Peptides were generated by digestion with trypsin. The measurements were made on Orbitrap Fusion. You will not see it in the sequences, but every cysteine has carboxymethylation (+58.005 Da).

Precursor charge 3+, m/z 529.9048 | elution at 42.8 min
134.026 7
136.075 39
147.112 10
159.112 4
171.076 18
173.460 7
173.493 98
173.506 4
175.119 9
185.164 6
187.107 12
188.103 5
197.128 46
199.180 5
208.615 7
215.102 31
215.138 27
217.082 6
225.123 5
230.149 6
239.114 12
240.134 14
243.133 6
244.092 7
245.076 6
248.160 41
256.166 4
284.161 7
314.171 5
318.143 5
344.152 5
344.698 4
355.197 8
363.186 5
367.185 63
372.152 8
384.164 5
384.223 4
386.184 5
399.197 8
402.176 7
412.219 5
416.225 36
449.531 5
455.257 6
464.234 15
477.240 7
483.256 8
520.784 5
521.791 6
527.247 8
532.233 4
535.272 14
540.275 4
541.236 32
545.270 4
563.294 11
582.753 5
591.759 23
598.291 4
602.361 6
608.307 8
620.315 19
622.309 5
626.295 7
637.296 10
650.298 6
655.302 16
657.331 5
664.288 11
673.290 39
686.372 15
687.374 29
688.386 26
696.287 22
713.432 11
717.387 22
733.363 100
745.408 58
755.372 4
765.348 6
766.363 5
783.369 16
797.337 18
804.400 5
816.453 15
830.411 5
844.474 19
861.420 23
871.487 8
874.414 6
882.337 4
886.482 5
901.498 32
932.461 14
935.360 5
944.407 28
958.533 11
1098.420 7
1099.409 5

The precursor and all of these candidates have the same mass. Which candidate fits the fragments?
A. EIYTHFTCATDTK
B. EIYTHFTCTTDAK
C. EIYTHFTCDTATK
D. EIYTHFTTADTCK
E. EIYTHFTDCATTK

EIYTHFTCATDTK (A). Matching the b and y ions to the spectrum gives 12 for A, 9 for B, 10 for C, 8 for D and 9 for E.

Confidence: near certain
Explained peaks:
mz,ion
136.075,immonium Y
147.112,y1
215.138,a2
225.123,b2-H2O
230.149,y2-H2O
243.133,b2
248.160,y2
363.186,y3
384.164,int(YTH-H2O)
386.184,int(THF)
402.176,int(YTH)
464.234,y4
532.233,y9-H2O 2+
535.272,y5
541.236,y9 2+
582.753,y10-H2O 2+
591.759,y10 2+
626.295,b5-H2O
664.288,y11-H2O 2+
673.290,y11 2+
696.287,y6
797.337,y7
874.414,b7-H2O
944.407,y8